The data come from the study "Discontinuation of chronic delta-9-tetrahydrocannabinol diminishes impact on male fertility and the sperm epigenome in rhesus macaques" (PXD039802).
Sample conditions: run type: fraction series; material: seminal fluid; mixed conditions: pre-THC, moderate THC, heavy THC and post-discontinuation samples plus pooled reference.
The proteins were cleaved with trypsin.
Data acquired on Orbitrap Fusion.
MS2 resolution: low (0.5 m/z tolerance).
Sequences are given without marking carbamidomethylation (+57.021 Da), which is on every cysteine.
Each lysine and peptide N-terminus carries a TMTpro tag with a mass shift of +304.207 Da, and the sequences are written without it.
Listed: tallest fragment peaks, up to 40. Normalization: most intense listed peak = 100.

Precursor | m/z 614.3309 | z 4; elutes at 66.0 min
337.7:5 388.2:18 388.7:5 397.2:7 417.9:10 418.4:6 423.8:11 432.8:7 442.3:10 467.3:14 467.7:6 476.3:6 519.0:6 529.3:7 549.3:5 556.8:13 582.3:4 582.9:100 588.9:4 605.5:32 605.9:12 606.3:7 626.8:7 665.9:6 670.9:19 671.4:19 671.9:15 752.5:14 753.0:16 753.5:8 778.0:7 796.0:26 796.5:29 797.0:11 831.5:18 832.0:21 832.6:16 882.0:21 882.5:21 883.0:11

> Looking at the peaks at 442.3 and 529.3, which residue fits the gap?
A residue mass of 87.0, that of serine (S), matches the observed gap of 87.0.

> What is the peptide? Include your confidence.
HSYTASYDIYDLNKR [almost certain]

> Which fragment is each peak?
b4(2+) = 397.2, y4(2+) = 417.9, b5(2+) = 432.8, b1 = 442.3, b6(2+) = 476.3, b2 = 529.3, y6(2+) = 556.8, y8(2+) = 670.9, y9(2+) = 752.5, y10(2+) = 796.0, y11(2+) = 831.5, y12(2+) = 882.0